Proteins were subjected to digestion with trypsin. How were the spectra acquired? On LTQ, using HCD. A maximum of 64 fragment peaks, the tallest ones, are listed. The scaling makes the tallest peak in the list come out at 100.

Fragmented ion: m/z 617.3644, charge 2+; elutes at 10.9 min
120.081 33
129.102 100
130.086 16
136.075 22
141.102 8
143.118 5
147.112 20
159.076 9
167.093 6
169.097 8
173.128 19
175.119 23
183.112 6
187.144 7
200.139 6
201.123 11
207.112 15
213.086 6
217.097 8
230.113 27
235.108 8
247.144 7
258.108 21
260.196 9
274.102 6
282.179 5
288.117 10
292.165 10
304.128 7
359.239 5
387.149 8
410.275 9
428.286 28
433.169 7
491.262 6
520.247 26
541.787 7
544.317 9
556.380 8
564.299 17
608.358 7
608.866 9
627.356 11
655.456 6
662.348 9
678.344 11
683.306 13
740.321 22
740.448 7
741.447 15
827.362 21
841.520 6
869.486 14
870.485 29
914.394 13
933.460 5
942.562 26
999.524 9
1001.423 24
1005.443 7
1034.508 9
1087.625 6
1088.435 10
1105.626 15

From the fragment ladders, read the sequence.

At charge 2+, a precursor m/z of 617.3644 gives a neutral mass of 1232.714 Da.

The y ions, taken from the C-terminus, build up from water plus a proton (19.018):
y1 147.112: +128.094 = K
y2 260.196: +113.084 = L/I
y4 428.286: +168.090 = possibly A + P (order not shown)
y5 556.380: +128.094 = K
y6 655.456: +99.076 = V
y7 841.520: +186.064 = E(+57.02)
y8 942.562: +101.042 = T
y9 1105.626: +163.064 = Y
Gap from the last y ion to MH+: 128.10 = K

Stepping through the b ions from the N-terminus, beginning from a proton (1.007):
b2 292.165: +291.158 = possibly K + Y (order not shown)
b(n) 678.344: +386.179 = a stretch of undetermined residues
b(n) 1087.625: +409.281 = a stretch of undetermined residues
The whole peptide (MH+ - H2O) lies 128.09 above the last b ion, matching K

Putting the steps together: KYTE[+57.0215]VK(168.090 Da)LK. This is not a full sequence. I and L are not distinguished.

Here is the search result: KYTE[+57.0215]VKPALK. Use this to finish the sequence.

PA weighs 168.090, for the gap of 168.090.
The whole peptide comes to 1232.713 Da, against 1232.714 measured.

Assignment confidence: 0.90
Matched peaks: 129.10 [y1-18], 130.09 [y1-17], 136.08 [Y immonium], 147.11 [y1], 260.20 [y2], 282.18 [PAL internal], 292.17 [b2], 410.28 [y4-18], 428.29 [y4], 544.32 [b9^2], 556.38 [y5], 608.36 [precursor-18^2], 655.46 [y6], 678.34 [b5], 841.52 [y7], 942.56 [y8], 1087.63 [b9], 1105.63 [y9]